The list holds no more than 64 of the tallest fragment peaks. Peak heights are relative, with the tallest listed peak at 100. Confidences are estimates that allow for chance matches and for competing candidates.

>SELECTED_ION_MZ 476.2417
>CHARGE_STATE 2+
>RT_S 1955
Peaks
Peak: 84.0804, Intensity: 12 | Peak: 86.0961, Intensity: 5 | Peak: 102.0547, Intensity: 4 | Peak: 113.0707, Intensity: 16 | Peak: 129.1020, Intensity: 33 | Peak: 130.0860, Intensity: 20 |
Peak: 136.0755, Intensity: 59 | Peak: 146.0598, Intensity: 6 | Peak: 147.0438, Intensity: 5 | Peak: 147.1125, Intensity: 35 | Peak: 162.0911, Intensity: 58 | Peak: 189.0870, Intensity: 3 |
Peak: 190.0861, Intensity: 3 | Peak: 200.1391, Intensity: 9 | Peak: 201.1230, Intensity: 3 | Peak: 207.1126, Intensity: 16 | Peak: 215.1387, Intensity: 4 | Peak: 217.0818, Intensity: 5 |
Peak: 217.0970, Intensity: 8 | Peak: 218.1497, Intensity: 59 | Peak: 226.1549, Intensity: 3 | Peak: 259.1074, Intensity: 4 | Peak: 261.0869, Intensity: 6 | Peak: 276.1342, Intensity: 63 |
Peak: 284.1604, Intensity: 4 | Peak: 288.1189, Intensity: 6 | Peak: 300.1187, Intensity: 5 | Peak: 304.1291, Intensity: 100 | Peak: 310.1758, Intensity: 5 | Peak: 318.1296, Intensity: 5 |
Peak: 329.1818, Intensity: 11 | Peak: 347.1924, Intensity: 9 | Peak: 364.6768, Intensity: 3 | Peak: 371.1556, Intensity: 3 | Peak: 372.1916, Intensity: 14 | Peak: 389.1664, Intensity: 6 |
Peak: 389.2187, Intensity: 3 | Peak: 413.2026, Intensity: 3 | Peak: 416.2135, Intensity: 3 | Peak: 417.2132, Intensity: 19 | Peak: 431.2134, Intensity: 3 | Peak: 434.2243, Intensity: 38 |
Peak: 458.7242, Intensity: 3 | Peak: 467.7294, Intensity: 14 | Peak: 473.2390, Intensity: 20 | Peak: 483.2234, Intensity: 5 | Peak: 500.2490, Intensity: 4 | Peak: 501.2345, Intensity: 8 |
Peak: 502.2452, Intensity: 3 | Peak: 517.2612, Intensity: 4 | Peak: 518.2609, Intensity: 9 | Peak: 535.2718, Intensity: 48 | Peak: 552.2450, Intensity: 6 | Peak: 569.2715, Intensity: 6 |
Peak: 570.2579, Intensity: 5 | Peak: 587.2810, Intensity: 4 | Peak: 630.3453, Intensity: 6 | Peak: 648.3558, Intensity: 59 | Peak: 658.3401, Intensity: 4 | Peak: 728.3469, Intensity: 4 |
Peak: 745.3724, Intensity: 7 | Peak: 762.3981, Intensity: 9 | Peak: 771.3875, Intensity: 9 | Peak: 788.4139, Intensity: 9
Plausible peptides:
  [+26.0157]-YNLTSEAK - highly likely
PTMs: an acetaldehyde adduct on the N-terminus | Calculated monoisotopic mass: 950.4709 Da | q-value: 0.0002
Peaks accounted for:
- 84.08: imm K-NH3
- 86.10: imm L/I
- 102.05: imm E
- 129.10: y1-H2O
- 130.09: y1-NH3
- 136.08: imm Y
- 147.11: y1
- 162.09: a1
- 189.09: int. TS
- 190.09: b1
- 200.14: y2-H2O
- 201.12: y2-NH3
- 215.14: int. LT
- 217.08: int. SE
- 218.15: y2
- 276.13: a2
- 288.12: int. SEA
- 300.12: int. TSE-H2O
- 304.13: b2
- 318.13: int. TSE
- 329.18: y3-H2O
- 347.19: y3
- 389.17: int. TSEA
- 389.22: a3
- 416.21: y4-H2O
- 417.21: b3
- 431.21: int. LTSE
- 434.22: y4
- 467.73: precursor-NH3^2
- 500.25: b4-H2O
- 501.23: b4-NH3
- 517.26: y5-H2O
- 518.26: b4
- 535.27: y5
- 587.28: b5-H2O
- 630.35: y6-H2O
- 648.36: y6
- 745.37: y7-NH3
- 762.40: y7

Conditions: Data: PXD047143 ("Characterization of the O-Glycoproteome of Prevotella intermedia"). The sample was obtained from Prevotella intermedia ATCC 25611 = DSM 20706. Proteolysis: trypsin. Mass spectrometer used: Orbitrap Fusion Lumos.